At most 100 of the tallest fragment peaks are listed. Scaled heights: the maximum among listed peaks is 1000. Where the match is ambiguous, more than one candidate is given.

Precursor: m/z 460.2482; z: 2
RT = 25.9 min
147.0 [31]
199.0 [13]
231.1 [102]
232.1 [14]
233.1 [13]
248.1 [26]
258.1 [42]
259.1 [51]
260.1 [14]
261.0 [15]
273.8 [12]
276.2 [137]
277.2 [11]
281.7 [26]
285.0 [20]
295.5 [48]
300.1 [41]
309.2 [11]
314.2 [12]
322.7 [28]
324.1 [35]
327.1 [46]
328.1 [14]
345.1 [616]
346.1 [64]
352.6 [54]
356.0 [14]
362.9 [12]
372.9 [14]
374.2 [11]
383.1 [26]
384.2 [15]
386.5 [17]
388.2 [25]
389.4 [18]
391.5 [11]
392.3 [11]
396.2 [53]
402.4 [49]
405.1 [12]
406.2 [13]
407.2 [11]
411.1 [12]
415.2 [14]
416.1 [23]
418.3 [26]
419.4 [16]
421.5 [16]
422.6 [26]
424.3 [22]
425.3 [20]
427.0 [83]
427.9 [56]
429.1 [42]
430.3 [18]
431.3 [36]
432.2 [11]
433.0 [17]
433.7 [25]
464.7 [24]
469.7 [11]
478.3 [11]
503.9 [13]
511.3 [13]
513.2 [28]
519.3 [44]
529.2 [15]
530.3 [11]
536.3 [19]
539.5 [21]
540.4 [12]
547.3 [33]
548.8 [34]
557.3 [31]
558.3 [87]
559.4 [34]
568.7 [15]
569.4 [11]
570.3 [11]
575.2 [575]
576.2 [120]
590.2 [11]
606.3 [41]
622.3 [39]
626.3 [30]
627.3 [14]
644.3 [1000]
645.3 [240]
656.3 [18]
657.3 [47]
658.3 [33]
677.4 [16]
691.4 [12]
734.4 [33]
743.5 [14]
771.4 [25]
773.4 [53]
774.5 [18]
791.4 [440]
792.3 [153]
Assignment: KFPSDPTK
How sure: firm, 99%
PTMs: none
Elemental formula: C42H66N10O13
Error: +0.8 ppm
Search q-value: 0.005
Neutral mass: 918.482 Da
Order taken from the database: P3-D5, P6-T7
Peak identities: y1 (147.0), y2-NH3 or y4++ (231.1), b2-H2O (258.1), b2-NH3 (259.1), b2 (276.2), y6++ (322.7), y3-H2O (327.1), y3 (345.1), y7++ (396.2), b5-H2O (557.3), b5-NH3 (558.3), b5-NH3 iso1 (559.4), b5 (575.2), b5 iso1 (576.2), y6-H2O (626.3), y6-H2O iso1 (627.3), y6 (644.3), y6 iso1 (645.3), y7 (791.4), y7 iso1 (792.3)

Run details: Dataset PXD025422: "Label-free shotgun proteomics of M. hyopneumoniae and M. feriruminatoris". Species in the dataset: Mesomycoplasma hyopneumoniae 232 and Mycoplasma feriruminatoris. Experimental condition: strain: 232; material: cells; medium: Hayflick medium without glucose with 0.5% sodium pyruvate; time: 48 h growth. Proteolysis was carried out with trypsin. Precursors were fragmented using CID; instrument: LTQ Orbitrap Velos. Expect fragment mass errors of up to 0.5 m/z.